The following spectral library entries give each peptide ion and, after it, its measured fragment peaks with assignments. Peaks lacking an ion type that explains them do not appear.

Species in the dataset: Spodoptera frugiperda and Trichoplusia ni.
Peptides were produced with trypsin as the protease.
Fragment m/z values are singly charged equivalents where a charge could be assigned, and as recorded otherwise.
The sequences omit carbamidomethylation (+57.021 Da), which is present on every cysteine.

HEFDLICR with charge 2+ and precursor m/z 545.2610
[
mz:952.455 ab:105 y7
mz:823.412 ab:373 y6
mz:676.345 ab:81 y5
mz:561.317 ab:240 y4
mz:318.121 ab:86 y2-NH3
mz:267.109 ab:310 b2
mz:249.099 ab:111 b2-H2O
mz:239.114 ab:311 a2
mz:175.119 ab:193 y1
mz:120.081 ab:122 imm(F)
mz:110.072 ab:999 imm(H)
]
Assignment confidence: very high, 99%

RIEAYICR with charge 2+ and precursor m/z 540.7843
[
mz:1080.562 ab:999 precursor
mz:924.461 ab:103 y7
mz:906.447 ab:37 b7
mz:878.455 ab:32 a7
mz:811.375 ab:84 y6
mz:746.421 ab:80 b6
mz:729.390 ab:24 b6-NH3
mz:718.425 ab:80 a6
mz:682.331 ab:85 y5
mz:633.336 ab:121 b5
mz:616.310 ab:48 b5-NH3
mz:605.341 ab:33 a5
mz:470.273 ab:39 b4
mz:399.236 ab:32 b3
mz:175.119 ab:199 y1
mz:158.092 ab:54 y1-NH3
mz:157.109 ab:50 y1-H2O
mz:136.076 ab:87 imm(Y)
mz:133.043 ab:67 imm(C(cam))
mz:112.087 ab:54 imm(R-NH3)
]
Assignment confidence: very high, 99%

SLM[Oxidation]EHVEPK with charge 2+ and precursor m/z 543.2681
[
mz:885.413 ab:241 y7
mz:821.415 ab:512 y7-CH4SO
mz:738.379 ab:401 y6
mz:244.166 ab:201 y2
mz:201.123 ab:432 b2
mz:173.129 ab:999 a2
mz:147.113 ab:309 y1
mz:130.087 ab:211 y1-NH3
mz:129.102 ab:723 y1-H2O
mz:110.072 ab:367 imm(H)
]
Assignment confidence: very high, 98%

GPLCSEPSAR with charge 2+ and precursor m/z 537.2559
[
mz:1016.479 ab:45 y9
mz:919.429 ab:426 y8
mz:806.345 ab:945 y7
mz:789.321 ab:42 y7-NH3
mz:646.315 ab:572 y6
mz:559.283 ab:108 y5
mz:430.241 ab:636 y4
mz:413.215 ab:170 y4-NH3
mz:268.165 ab:179 b3
mz:250.155 ab:63 b3-H2O
mz:240.171 ab:84 a3
mz:211.144 ab:50 int(PL)
mz:183.149 ab:133 int(PL-CO)
mz:175.119 ab:274 y1
mz:158.092 ab:41 y1-NH3
mz:155.081 ab:999 b2
mz:133.043 ab:76 imm(C(cam))
mz:127.087 ab:751 a2
]
Assignment confidence: very high, 99%

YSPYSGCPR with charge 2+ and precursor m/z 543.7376
[
mz:836.371 ab:566 y7
mz:739.319 ab:553 y6
mz:576.257 ab:755 y5
mz:489.226 ab:135 y4
mz:272.172 ab:145 y2
mz:261.124 ab:119 int(PY)
mz:255.145 ab:143 y2-NH3
mz:251.103 ab:104 b2
mz:233.129 ab:412 int(PY-CO)
mz:223.108 ab:224 a2
mz:175.119 ab:713 y1
mz:158.092 ab:137 y1-NH3
mz:136.076 ab:999 imm(Y)
]
Assignment confidence: very high, 99%